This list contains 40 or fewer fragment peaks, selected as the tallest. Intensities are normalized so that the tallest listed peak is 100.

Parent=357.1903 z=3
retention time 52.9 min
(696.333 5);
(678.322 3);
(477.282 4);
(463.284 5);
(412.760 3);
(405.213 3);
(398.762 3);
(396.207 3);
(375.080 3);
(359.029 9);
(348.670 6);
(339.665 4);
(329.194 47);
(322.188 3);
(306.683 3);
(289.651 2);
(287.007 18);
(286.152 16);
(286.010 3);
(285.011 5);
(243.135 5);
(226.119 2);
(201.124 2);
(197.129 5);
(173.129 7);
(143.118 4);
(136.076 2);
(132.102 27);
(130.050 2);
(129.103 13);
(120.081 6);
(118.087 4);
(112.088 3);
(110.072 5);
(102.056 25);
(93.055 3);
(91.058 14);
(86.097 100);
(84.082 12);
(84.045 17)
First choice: KEHDVSLEI (prob. 90%)
PTMs: none | Chemical formula: C46H76N12O17 | Theoretical neutral mass: 1068.5451 Da | Share of listed intensity explained: 52% | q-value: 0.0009 | Taxon: Homo sapiens | Precursor neutral mass: 1068.549 Da | Residues whose order the peaks leave open: K1-S6
Ions assigned: y1 = 132.102, b6 = 696.333, b6^2 = 348.670, b7^2 = 405.213, y2-18 = 243.135, b6-18 = 678.322, b6-18^2 = 339.665, b7-18^2 = 396.207, Imm-E-18 = 84.045, Imm-K-17 = 84.082, Imm-L/I = 86.097, Imm-E = 102.056, Imm-H = 110.072

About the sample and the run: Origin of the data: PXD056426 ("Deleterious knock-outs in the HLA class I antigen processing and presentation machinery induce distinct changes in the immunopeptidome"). The sample is from Homo sapiens. Sample details: strain: HAP1; material: cultured cells; extract: HLA class I immunopeptides (W6/32 immunoprecipitation). Proteolytic digestion was not part of the sample preparation. The peptide ions were fragmented by HCD; the mass spectrometer was Q Exactive HF.